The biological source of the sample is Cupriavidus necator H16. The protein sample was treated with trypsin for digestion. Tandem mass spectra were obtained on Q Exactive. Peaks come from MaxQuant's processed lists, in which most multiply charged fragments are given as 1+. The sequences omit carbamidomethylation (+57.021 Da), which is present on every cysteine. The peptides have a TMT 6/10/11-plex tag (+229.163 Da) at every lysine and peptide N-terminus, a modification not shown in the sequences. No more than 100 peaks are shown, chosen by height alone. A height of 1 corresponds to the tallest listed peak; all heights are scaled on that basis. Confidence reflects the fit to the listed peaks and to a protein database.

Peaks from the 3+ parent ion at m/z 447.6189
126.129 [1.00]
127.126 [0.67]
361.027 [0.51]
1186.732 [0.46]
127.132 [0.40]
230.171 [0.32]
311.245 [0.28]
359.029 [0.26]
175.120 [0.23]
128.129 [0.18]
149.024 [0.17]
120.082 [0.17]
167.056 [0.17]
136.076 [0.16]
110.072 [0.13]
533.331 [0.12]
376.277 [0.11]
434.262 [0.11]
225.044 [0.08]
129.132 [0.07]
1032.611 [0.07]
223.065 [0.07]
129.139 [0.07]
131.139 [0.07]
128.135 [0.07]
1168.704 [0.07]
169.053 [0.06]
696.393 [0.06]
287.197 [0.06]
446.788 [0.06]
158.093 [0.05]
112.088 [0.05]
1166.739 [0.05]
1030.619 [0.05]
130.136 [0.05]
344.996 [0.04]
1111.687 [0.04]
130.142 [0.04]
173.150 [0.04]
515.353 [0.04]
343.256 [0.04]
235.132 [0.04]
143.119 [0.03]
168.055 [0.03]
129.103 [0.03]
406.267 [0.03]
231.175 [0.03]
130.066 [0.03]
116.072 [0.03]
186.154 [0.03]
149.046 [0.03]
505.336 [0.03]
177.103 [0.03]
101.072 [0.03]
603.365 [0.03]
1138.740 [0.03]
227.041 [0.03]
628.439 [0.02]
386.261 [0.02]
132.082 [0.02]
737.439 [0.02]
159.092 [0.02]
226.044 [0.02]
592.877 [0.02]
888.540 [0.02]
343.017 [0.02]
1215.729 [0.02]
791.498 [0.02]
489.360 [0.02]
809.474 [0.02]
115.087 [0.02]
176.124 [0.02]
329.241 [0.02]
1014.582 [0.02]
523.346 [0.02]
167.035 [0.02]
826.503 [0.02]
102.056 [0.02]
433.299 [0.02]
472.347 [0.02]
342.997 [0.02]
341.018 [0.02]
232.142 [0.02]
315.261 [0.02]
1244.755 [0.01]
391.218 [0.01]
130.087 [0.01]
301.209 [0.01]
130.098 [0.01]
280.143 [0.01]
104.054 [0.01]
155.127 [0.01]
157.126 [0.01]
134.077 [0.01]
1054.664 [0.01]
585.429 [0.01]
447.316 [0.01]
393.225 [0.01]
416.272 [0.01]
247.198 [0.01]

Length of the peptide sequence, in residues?
7 amino acid residues.

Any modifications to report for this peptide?
No, there is none to report.

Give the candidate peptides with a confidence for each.
GFVYLKR (99%)

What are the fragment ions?
112.088 -> immonium R-NH3 | 120.082 -> immonium F | 126.129 -> tag reporter | 127.126 -> tag reporter | 127.132 -> tag reporter | 128.129 -> tag reporter | 128.135 -> tag reporter | 129.132 -> tag reporter | 129.139 -> tag reporter | 130.136 -> tag reporter | 130.142 -> tag reporter | 131.139 -> tag reporter | 136.076 -> immonium Y | 158.093 -> y1-NH3 | 175.120 -> y1 | 176.124 -> y1 13C | 230.171 -> whole tag | 231.175 -> whole tag 13C | 287.197 -> b1 | 406.267 -> a2 | 434.262 -> b2 | 505.336 -> a3 | 515.353 -> y2-NH3 | 533.331 -> b3 | 628.439 -> y3-NH3 | 696.393 -> b4 | 791.498 -> y4-NH3 | 809.474 -> b5 | 1054.664 -> y6 | 1138.740 -> a6 | 1166.739 -> b6

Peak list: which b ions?
b1, b2, b3, b4, b5 and b6.

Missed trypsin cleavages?
1 left uncut: after K6.

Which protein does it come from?
Peptidoglycan D,D-transpeptidase FtsI (ftsI1, Q0K6L8), residues 146 to 152.